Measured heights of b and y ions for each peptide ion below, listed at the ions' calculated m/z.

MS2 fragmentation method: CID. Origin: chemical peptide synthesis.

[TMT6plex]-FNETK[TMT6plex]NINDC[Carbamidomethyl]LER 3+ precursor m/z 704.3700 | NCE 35
[304.162,0.010] y(2)+
[377.239,0.050] b(1)+
[417.246,0.020] y(3)+
[491.282,0.030] b(2)+
[517.240,0.030] y(8)++
[539.818,0.100] b(5)++
[577.276,0.460] y(4)+
[596.840,0.190] b(6)++
[620.324,0.110] b(3)+
[653.382,0.150] b(7)++
[692.303,0.100] y(5)+
[695.869,0.070] y(9)++
[710.403,0.070] b(8)++
[721.372,0.020] b(4)+
[746.393,0.200] y(10)++
[767.917,1.000] b(9)++
[806.346,0.090] y(6)+
[810.914,0.050] y(11)++
[847.932,0.170] b(10)++
[867.936,0.150] y(12)++
[904.474,0.100] b(11)++
[919.430,0.040] y(7)+
[968.996,0.580] b(12)++
[1033.473,0.040] y(8)+

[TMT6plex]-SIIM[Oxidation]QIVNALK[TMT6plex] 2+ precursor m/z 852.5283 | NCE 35
[317.202,0.179] b(1)+
[376.276,1.000] y(1)+
[430.286,0.385] b(2)+
[489.360,0.359] y(2)+
[543.370,0.692] b(3)+
[560.397,0.513] y(3)+
[581.347,0.026] y(8)++
[674.440,0.949] y(4)+
[690.406,0.256] b(4)+
[694.431,0.103] y(10)++
[773.508,0.949] y(5)+
[818.464,0.359] b(5)+
[886.592,0.205] y(6)+
[931.548,0.487] b(6)+
[1014.651,0.282] y(7)+
[1030.617,0.513] b(7)+
[1144.660,0.205] b(8)+
[1161.686,0.333] y(8)+
[1215.697,0.282] b(9)+
[1274.770,0.231] y(9)+
[1328.781,0.615] b(10)+
[1387.854,0.051] y(10)+

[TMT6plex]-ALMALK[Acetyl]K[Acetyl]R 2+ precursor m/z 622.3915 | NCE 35
[175.119,0.040] y(1)+
[301.207,1.000] b(1)+
[345.224,0.120] y(2)+
[414.291,0.870] b(2)+
[415.749,0.480] y(6)++
[450.283,0.030] b(6)++
[472.292,0.020] y(7)++
[515.330,0.240] y(3)+
[535.336,0.010] b(7)++
[545.332,0.800] b(3)+
[616.369,0.140] b(4)+
[628.414,0.260] y(4)+
[699.451,0.590] y(5)+
[729.453,0.480] b(5)+
[830.492,0.520] y(6)+
[899.559,0.360] b(6)+
[943.576,0.330] y(7)+
[1069.664,0.120] b(7)+

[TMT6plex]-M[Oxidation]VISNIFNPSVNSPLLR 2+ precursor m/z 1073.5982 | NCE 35
[377.206,0.120] b(1)+
[476.274,0.100] b(2)+
[498.340,0.140] y(4)+
[585.372,0.140] y(5)+
[589.358,0.120] b(3)+
[676.390,0.100] b(4)+
[699.415,0.260] y(6)+
[779.423,0.060] y(14)++
[790.433,0.200] b(5)+
[798.483,0.080] y(7)+
[885.515,0.140] y(8)+
[903.517,0.440] b(6)+
[982.568,1.000] y(9)+
[1050.586,0.380] b(7)+
[1096.611,0.400] y(10)+
[1164.628,0.460] b(8)+
[1243.679,0.660] y(11)+
[1261.681,0.040] b(9)+
[1348.713,0.020] b(10)+
[1356.763,0.180] y(12)+
[1447.782,0.060] b(11)+
[1470.806,0.220] y(13)+
[1557.838,0.480] y(14)+
[1561.825,0.060] b(12)+
[1648.857,0.040] b(13)+
[1670.922,0.220] y(15)+
[1769.991,0.160] y(16)+
[1972.078,0.120] b(16)+

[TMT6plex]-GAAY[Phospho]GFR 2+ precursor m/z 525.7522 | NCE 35
[175.119,0.360] y(1)+
[287.192,0.230] b(1)+
[311.623,0.020] y(4)++
[322.187,0.070] y(2)+
[347.141,0.010] y(5)++
[358.229,0.280] b(2)+
[379.209,0.070] y(3)+
[382.660,0.090] y(6)++
[429.266,0.250] b(3)+
[622.238,0.110] y(4)+
[672.296,0.130] b(4)+
[693.276,0.280] y(5)+
[729.317,0.600] b(5)+
[764.313,0.140] y(6)+
[876.385,1.000] b(6)+